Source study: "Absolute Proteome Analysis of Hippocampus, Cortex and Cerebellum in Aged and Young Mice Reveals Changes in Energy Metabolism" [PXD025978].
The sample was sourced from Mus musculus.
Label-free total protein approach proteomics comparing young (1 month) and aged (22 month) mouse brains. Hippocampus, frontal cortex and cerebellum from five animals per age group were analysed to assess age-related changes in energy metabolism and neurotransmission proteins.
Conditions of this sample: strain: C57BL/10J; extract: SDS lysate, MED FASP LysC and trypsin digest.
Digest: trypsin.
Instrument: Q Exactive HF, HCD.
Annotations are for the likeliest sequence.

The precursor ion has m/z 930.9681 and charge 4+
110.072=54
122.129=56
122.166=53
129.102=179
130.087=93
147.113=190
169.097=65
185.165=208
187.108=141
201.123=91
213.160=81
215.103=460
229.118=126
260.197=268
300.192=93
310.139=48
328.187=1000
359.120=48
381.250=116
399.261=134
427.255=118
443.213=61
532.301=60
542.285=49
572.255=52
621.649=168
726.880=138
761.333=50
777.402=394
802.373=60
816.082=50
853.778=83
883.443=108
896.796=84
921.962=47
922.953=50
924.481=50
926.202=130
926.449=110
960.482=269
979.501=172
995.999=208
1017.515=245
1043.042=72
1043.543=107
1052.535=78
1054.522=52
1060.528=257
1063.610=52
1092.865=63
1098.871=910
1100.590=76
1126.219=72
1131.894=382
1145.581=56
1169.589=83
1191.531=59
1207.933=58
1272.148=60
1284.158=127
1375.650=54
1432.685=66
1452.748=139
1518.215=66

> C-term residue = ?
K = lysine.

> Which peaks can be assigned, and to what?
147.113 y(1), 260.197 y(2), 532.301 y(9)^2+, 1452.748 y(12), 726.880 y(12)^2+, 777.402 y(13)^2+, 883.443 y(15)^2+, 621.649 y(16)^3+, 960.482 y(17)^2+, 995.999 y(18)^2+, 1052.535 y(19)^2+, 1145.581 y(21)^2+, 816.082 y(22)^3+, 853.778 y(23)^3+, 896.796 y(24)^3+, 979.501 y(26)^3+, 1017.515 y(27)^3+, 1060.528 y(28)^3+, 1098.871 y(29)^3+, 1131.894 y(30)^3+, 1169.589 y(31)^3+, 1207.933 y(32)^3+, 215.103 b(2), 328.187 b(3), 427.255 b(4), 542.285 b(5), 129.102 y(1)-18, 130.087 y(1)-17, 922.953 y(16)-18^2+, 1043.543 y(19)-18^2+, 187.108 a(2), 300.192 a(3), 399.261 a(4), 185.165 internal LV-28, 201.123 internal DL-28, 213.160 internal LV, 229.118 internal DL, 310.139 internal PPD, 359.120 internal DEN, 443.213 internal DLVD

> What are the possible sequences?
* VDLVDENFTELRGEIAGPPDTPYEGGRYQLEIK: 99%

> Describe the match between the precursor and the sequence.
Error +3.1 ppm vs. calculated m/z 930.9652.

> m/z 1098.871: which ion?
m/z 1098.871 is y(29)^3+: the last 29 residues (DENFTELRGEIAGPPDTPYEGGRYQLEIK), charge 3+.

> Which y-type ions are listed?
y1, y2, y9, y12, y13, y15, y16, y17, y18, y19, y21, y22, y23, y24, y26, y27, y28, y29, y30, y31 and y32.